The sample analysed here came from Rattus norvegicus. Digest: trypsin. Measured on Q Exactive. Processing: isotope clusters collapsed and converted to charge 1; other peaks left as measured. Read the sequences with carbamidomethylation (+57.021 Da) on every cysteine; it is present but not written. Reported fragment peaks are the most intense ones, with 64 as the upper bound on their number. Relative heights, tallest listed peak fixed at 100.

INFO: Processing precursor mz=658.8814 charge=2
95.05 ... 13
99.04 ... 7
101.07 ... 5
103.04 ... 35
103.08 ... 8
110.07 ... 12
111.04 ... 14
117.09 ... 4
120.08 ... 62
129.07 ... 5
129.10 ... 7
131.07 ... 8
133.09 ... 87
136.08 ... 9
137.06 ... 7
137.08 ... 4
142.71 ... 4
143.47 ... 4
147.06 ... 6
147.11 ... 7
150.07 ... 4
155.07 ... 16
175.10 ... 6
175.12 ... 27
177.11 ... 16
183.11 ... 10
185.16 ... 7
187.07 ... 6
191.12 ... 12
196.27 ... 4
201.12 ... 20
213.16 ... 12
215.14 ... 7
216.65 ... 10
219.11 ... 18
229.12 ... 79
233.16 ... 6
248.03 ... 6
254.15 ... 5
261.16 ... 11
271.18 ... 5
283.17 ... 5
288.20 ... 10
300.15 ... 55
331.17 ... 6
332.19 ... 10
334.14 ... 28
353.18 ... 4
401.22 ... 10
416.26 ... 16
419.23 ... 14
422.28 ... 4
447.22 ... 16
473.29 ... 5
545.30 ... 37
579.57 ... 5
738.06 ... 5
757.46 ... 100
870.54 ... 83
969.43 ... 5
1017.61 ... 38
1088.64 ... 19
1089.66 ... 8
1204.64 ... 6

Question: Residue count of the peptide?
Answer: 11 amino acid residues.

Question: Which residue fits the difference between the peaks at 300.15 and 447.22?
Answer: With a residue mass of 147.07, phenylalanine (F) matches the gap of 147.07.

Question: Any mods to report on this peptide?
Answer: None to report.

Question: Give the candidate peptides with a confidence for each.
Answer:
1. LDAFLVLEQLR | confident

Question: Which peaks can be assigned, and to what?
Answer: 175.12 is y1, 288.20 is y2, 416.26 is y3, 757.46 is y6, 870.54 is y7, 1017.61 is y8, 1088.64 is y9, 229.12 is b2, 300.15 is b3, 447.22 is b4, 271.18 is y2-NH3, 201.12 is a2, 419.23 is a4, 185.16 is int. LV-CO, 187.07 is int. DA, 191.12 is int. AF-CO, 213.16 is int. LV, 219.11 is int. AF, 233.16 is int. FL-CO, 261.16 is int. FL, 332.19 is int. AFL, 334.14 is int. DAF, 101.07 is imm Q, 120.08 is imm F

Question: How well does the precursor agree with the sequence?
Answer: Calc. m/z 658.8823, error -1.3 ppm.

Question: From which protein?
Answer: Myosin-11 (Fragments) (Myh11, Q63862), residues 553 to 563; number of other genes with the same peptide: 1.